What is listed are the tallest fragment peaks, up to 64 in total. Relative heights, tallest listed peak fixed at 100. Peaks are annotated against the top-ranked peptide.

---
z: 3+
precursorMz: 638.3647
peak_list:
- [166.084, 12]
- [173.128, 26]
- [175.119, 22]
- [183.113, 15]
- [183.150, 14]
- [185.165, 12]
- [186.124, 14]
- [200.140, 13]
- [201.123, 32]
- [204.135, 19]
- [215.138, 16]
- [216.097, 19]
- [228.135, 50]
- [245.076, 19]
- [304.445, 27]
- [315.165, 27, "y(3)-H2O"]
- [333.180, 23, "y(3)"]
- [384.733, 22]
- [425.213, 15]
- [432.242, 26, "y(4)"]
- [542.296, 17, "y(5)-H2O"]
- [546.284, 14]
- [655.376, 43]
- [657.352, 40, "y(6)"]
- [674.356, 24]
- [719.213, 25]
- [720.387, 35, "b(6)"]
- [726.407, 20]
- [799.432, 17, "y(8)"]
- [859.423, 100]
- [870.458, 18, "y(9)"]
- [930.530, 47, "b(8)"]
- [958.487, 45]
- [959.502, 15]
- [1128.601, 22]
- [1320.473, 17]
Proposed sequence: KDYSLLPLLAAAPQVGEK
Confidence: 90%
Chemical formula: C88H145N21O26; Monoisotopic mass: 1912.0670 Da; Precursor error: +2.8 ppm; Matched intensity: 27%; Neutral mass: 1912.072 Da

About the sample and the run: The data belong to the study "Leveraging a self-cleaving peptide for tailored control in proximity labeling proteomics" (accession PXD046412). organism=Homo sapiens. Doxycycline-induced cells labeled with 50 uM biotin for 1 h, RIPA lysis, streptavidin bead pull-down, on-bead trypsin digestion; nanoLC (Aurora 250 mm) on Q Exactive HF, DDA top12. Sample details: material: cells; extract: streptavidin pull-down of biotinylated proteins. The digesting enzyme was trypsin. Mass spectrometer used: Q Exactive HF. Multiply charged fragments may be listed at their singly charged m/z, since the data were charge-deconvoluted.